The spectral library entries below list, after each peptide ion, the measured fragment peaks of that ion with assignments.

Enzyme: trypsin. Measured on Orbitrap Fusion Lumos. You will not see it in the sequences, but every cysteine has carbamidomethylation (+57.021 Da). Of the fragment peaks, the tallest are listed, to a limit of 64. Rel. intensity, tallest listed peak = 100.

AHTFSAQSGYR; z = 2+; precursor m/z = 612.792
100.120 1
101.071 1 Imm-Q
101.260 1
110.071 15 Imm-H
129.102 2
136.076 2 Imm-Y
136.086 5
158.092 2 y1-17
166.060 9
175.118 3 y1
181.108 17 a2
192.076 18
209.103 80 b2
221.129 2
239.113 5 int(HT)
244.145 2
248.114 7
292.141 7 b3-18
310.151 13 b3
438.043 2
438.271 3
442.264 4
465.216 2 y4-17
482.233 2 y4
577.276 3 y10^2
577.771 4
586.271 3
593.268 3 y5-17
595.279 3
595.773 4
610.294 4 y5
681.332 8 y6
768.362 19 y7
915.428 54 y8
972.451 3
998.464 20 y9-18
1003.600 2
1016.474 100 y9
1026.461 4
1135.521 24 y10-18
1206.565 23
1229.801 2
Confidence: 0.99

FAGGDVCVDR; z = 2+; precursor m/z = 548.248
120.081 66 Imm-F
129.066 1 int(AG)
175.119 11 y1
191.118 41 a2
219.113 17 b2
230.077 3 int(GGD)
260.106 1 int(VC)
276.134 3 b3
290.145 3 y2
301.113 2 int(AGGD)
301.151 1
329.145 2 int(GGDV)
372.189 2 y3-17
389.213 4 y3
448.181 1 b5
489.174 1
532.218 1 y4-17
648.312 25 y5
763.339 7 y6
786.377 1
820.361 11 y7
860.359 2 y8-17
877.382 100 y8
948.418 35 y9
958.401 3
1058.433 1
Confidence: 0.99

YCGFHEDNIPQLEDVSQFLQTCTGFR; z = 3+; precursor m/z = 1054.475
101.071 3 Imm-Q
110.071 4 Imm-H
115.086 8
120.081 5 Imm-F
136.076 5 Imm-Y
148.136 5
175.118 10 y1
178.193 4
187.107 4 int(VS)
198.123 8 int(PQ-28)
216.097 9 int(SQ)
226.118 43 int(PQ)
233.165 4
267.109 4 int(HE)
339.203 15 int(IPQ)
358.161 5 int(LED)
363.167 3 int(SQF)
379.209 9 y3
390.206 4
430.244 7
468.246 11 int(PQLE)
480.255 9 y4
496.182 4
537.265 3
565.263 3
581.266 4
583.272 39 int(PQLED)
609.265 5
637.264 4
640.286 15 y5
642.317 8
665.253 8 b5
700.265 4
707.285 3
741.333 39 y6
769.376 4
794.291 9 b6
795.308 4
813.351 3
851.383 4 y7-18
852.371 11 y7-17
869.387 53 y7
909.314 7 b7
939.462 3
973.394 3
982.475 59 y8
1006.346 4
1023.359 48 b8
1091.434 10
1108.448 31 a9
1112.540 5
1119.422 11 b9-17
1129.542 52 y9
1136.445 100 b9
1138.434 14
1248.462 5
1257.596 19 y10
1327.632 4
1344.637 62 y11
1361.556 4 b11
1443.697 5 y12
1558.724 4 y13
1559.707 5
1688.793 3
Confidence: 0.99

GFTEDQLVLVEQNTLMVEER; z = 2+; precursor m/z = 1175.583
120.080 7 Imm-F
175.119 22 y1
177.102 6 a2
203.100 4 int(TE-28)
205.097 3 b2
231.095 12 int(TE)
242.149 5 int(QL)
244.092 14 int(DQ)
288.134 11 b3-18
304.161 23 y2
306.145 11 b3
310.585 3
346.124 12 int(TED)
355.124 7 int(EDQ-18)
357.177 8 int(DQL)
363.150 4
373.136 7 int(EDQ)
401.217 3
417.178 8 b4-18
433.203 17 y3
456.248 4 int(DQLV)
468.210 4
474.181 5 int(TEDQ)
486.215 4
514.183 4
532.200 6 b5-18
532.274 13 y4
550.215 4 b5
568.264 4
569.251 4
587.269 5
643.241 3
660.265 4 b6-18
661.257 4
663.311 21 y5
668.321 4
678.274 3 b6
686.331 4
689.318 4
756.323 4
763.357 3 a7
773.347 7 b7-18
774.338 5
776.396 10 y6
791.355 8 b7
845.405 3
872.419 5 b8-18
873.406 6 b8-17
877.444 13 y7
890.426 10 b8
991.485 18 y8
1003.509 3 b9
1102.520 4 y9-17
1119.543 37 y9
1230.585 9 y10-18
1248.585 93 y10
1330.636 4 y11-17
1347.654 82 y11
1443.714 5 y12-17
1460.739 100 y12
1462.731 14
1542.779 3 y13-17
1559.808 59 y13
1672.886 15 y14
Confidence: 0.99